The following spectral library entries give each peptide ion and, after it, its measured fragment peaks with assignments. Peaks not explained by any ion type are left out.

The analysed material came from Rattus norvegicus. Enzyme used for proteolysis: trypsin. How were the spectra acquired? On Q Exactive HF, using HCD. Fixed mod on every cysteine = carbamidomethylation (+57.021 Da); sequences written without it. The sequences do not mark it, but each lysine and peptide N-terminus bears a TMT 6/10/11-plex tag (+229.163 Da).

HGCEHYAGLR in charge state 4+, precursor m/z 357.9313
102.056 5 Imm-E
110.072 100 Imm-H
112.087 9 Imm-R-NH3
136.076 66 Imm-Y
143.119 6 internal GL-CO
158.093 15 y1-NH3
171.113 4 internal GL
175.119 56 y1
184.119 10 b1²⁺
230.171 37 tag ion
271.177 5 y2-NH3
288.203 4 y2
345.226 20 y3
367.230 5 b1
399.238 4 y4-NH3
416.262 27 y4
425.694 7 b5²⁺
579.327 8 y5
713.323 17 b4
How sure: secure, 99%